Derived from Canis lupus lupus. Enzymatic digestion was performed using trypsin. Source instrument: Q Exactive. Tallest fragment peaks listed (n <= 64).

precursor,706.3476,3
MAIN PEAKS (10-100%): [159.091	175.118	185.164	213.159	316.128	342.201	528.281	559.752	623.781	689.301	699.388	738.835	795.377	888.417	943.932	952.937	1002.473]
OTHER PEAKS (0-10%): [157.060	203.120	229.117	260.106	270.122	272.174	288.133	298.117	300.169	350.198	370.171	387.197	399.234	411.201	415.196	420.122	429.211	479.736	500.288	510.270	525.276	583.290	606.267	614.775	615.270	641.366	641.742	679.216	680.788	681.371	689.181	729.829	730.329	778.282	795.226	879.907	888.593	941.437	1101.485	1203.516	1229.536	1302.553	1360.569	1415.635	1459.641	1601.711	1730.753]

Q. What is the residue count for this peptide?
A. It contains 18 residues.

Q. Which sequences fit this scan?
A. LVEWIVMQC[+57.0215]GSDVGRPDR
Probability: 99%

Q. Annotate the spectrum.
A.
y13^2	738.835
y16^2	952.937
y14^2	795.377
a2	185.164
y15^2	888.417
y12^2	689.301
b2	213.159
b3	342.201
y1	175.118
y6	699.388
y11^2	623.781
b4	528.281
EW internal	316.128
y10^2	559.752
y16-H2O^2	943.932
y17^2	1002.473
Imm-W	159.091
y3	387.197
y6^2	350.198
EW-CO internal	288.133
EWI internal	429.211
WI-CO internal	272.174
y6-H2O	681.371
EWI-H2O internal	411.201
y11-NH3^2	615.270
WI internal	300.169
EW-H2O internal	298.117
a4	500.288
y12-NH3	1360.569
y9-NH3	941.437
y11-NH3	1229.536
b5	641.366
y13-NH3	1459.641
VE internal	229.117
y13-NH3^2	730.329
VEW internal	415.196
y9^2	479.736
MQ internal	260.106
y5-NH3	583.290
b4-H2O	510.270
y15-NH3^2	879.907
y13-H2O^2	729.829
y12-NH3^2	680.788
y3-NH3	370.171
y11-H2O^2	614.775

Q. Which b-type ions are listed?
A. b2, b3, b4 and b5.

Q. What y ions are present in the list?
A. y1, y3, y6, y9, y10, y11, y12, y13, y14, y15, y16 and y17.

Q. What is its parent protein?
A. Transgelin (TAGLN, A0A8C0RDD6), residues 30 to 47.